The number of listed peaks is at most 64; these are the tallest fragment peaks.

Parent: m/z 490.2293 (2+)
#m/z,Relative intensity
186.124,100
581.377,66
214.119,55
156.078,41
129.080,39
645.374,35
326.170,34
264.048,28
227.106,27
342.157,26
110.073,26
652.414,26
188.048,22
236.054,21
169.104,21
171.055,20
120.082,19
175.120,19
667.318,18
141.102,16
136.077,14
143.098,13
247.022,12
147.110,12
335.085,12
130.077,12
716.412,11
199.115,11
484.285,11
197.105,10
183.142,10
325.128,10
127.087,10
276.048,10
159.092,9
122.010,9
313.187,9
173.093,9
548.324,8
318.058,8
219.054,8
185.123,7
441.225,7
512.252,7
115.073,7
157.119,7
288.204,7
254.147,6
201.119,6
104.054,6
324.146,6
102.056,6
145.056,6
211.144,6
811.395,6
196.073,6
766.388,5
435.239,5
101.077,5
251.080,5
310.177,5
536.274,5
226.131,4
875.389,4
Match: NC[+45.9877]APIM[+15.9949]LR
Certainty: about even, 50%
Competing matches: NC[+45.9877]APLM[+15.9949]LR, about even, 50%
Mass alone cannot separate the I and L versions.
Observed mass: 978.444 Da
Peak assignments, assuming the first:
y1 175.120
y2 288.204
y3 435.239
y4 548.324
y5 645.374
y6 716.412
b2 264.048
b3 335.085
y5-CH4SO 581.377
y6-CH4SO 652.414
b2-NH3 247.022
b3-NH3 318.058
a2 236.054
Imm-M 104.054

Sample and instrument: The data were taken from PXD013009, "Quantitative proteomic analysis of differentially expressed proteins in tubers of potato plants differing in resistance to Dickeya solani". This one is from Solanum tuberosum. Conditions of this sample: material: tuber tissue. Digestion of the proteins employed trypsin. MS used: Q Exactive.